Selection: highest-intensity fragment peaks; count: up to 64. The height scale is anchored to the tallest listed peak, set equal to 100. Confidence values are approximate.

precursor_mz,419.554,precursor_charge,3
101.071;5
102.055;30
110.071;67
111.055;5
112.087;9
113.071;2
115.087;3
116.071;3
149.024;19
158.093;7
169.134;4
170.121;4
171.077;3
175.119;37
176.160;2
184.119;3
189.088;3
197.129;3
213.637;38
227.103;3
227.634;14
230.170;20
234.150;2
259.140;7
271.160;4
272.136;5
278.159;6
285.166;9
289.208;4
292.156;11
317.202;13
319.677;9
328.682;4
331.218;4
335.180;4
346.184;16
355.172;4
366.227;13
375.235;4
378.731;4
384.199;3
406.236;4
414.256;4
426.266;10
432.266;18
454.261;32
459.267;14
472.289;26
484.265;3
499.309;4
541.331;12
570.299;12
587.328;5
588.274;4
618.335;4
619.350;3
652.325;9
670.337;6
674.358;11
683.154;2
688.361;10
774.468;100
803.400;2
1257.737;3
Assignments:
175.119,y1
346.184,y3
459.267,y4
587.328,y5
674.358,y6
803.400,y7
317.202,b1
454.261,b2
227.634,b2++
292.156,b3++
670.337,b4
158.093,y1-NH3
272.136,y2-NH3
570.299,y5-NH3
652.325,b4-H2O
289.208,a1
426.266,a2
101.071,imm. Q
102.055,imm. E
110.071,imm. H
112.087,imm. R-NH3
230.170,whole tag
Top hit: (tmt)-SHESQLGNR - near certain
Mods: a TMT 6/10/11-plex tag on the N-terminus
Elemental formula: C48[13C]4H86N17[15N]O18
Share of listed intensity explained: 48%
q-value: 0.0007
From protein: Kinase suppressor of Ras 1 (KSR1, Q8IVT5)
Organism: Homo sapiens
Order not fixed by the main ion series: G7-N8

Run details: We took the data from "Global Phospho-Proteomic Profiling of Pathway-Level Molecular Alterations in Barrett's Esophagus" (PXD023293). Sample source (organism): Homo sapiens. Sample conditions: material: esophageal biopsy; multiplexed: Barrett's esophagus, paired adjacent normal and non-Barrett's control biopsies. Enzyme: trypsin. For these measurements the instrument was Q Exactive HF-X. Processing: isotope clusters collapsed and converted to charge 1; other peaks left as measured.